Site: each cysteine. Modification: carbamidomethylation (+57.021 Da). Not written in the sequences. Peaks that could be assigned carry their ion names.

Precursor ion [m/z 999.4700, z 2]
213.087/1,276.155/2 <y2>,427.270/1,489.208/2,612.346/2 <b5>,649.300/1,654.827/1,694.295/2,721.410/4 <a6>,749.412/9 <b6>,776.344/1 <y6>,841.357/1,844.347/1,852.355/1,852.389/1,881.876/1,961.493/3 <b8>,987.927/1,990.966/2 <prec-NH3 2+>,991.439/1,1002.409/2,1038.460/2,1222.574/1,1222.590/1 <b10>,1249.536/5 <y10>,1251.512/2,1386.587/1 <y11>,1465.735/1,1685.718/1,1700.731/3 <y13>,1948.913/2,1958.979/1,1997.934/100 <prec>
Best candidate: LALQWHPDNFQNEEEK, probability 90%
Modifications: none | Formula: C89H128N24O29 | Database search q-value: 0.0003 | Protein's organism: Mus musculus

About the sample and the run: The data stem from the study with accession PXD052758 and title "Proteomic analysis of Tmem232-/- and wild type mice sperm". The sample under study is from Mus musculus. Sample details: material: sperm from caudal epididymis; time: 8 weeks old; multiplexed genotypes: Tmem232 knockout and wild type. Cleaved with trypsin. Instrument of acquisition: timsTOF Pro. Peaks come from MaxQuant's processed lists, in which most multiply charged fragments are given as 1+.